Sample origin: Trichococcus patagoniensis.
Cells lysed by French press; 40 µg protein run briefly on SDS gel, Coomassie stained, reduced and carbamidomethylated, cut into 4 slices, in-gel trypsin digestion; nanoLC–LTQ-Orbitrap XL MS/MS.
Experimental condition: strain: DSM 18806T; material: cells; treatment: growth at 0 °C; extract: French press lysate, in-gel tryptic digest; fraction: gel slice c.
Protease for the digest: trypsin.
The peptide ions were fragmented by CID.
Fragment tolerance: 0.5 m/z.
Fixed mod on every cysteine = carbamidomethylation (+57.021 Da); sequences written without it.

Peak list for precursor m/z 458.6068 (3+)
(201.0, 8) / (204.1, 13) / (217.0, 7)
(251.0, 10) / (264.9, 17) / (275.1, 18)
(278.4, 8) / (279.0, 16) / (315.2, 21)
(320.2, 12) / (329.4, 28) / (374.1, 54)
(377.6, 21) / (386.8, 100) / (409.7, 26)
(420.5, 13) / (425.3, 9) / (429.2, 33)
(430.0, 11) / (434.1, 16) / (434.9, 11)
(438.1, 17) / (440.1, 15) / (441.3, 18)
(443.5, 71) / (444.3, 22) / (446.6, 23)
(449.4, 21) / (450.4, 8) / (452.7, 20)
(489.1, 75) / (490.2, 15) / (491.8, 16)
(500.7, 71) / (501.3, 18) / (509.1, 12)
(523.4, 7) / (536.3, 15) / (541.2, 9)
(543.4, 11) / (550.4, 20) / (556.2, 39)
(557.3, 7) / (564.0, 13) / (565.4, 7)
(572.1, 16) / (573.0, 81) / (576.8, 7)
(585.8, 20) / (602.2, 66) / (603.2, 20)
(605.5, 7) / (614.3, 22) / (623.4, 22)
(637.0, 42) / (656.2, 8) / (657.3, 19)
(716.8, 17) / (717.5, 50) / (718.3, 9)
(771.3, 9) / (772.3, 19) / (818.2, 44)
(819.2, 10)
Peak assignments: y2 = 204.1; y3 = 275.1; b6-H2O++ = 320.2; y4 = 374.1; b7++ = 386.8; y8++ = 409.7; b4-NH3 = 440.1; b8++ = 443.5; prec-H2O+++ = 452.7; y5 = 489.1; y5 isotope = 490.2; b9++ = 500.7; y10++ = 509.1; b10++ = 550.4; b5 = 556.2; b5 isotope = 557.3; y11++ = 573.0; b11-H2O++ = 576.8; b11++ = 585.8; y6 = 602.2; y6 isotope = 603.2; b12-H2O++ = 605.5; b12++ = 614.3; y12++ = 637.0; b6 = 657.3; b7 = 772.3; y8 = 818.2; y8 isotope = 819.2
Possible peptides: {"TKKVVTDLDVAGK": "99%"}
Modifications: none
Chemical formula: C60H108N16O20
Precursor neutral mass: 1372.799 Da
Residues the ladder does not order: none